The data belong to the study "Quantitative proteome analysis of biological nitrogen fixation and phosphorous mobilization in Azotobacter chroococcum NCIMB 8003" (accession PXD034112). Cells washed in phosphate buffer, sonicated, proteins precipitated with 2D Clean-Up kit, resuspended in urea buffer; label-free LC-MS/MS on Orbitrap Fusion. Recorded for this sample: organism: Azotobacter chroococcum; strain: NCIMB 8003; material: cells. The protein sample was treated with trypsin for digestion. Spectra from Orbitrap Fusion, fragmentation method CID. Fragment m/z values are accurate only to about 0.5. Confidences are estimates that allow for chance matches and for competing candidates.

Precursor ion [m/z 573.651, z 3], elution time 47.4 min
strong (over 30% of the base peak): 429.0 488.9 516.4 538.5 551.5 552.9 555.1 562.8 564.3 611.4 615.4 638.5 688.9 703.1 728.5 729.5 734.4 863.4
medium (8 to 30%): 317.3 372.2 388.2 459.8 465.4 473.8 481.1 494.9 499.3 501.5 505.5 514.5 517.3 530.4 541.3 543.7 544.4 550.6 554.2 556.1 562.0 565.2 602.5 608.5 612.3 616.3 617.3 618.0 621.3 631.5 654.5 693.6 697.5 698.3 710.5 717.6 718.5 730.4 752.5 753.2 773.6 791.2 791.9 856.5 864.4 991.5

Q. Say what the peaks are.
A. y3 +VNR at 388.2; y4 +Q at 516.4; y5 +V at 615.4; y6 +L at 728.5; y7 +K at 856.5; y7^2+ at 429.0; y10^2+ +YIE at 631.5; b5 at 621.3; b6 +I at 734.4; b7 +E at 863.4; b8 +K at 991.5; b9^2+ +L at 552.9; b10^2+ +V at 602.5; y6-H2O at 710.5; y4 isotope at 517.3; y5 isotope at 616.3; y6 isotope at 729.5; b7 isotope at 864.4

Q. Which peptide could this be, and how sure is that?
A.
  RDEGYIEKLVQVNR (prob. 99%)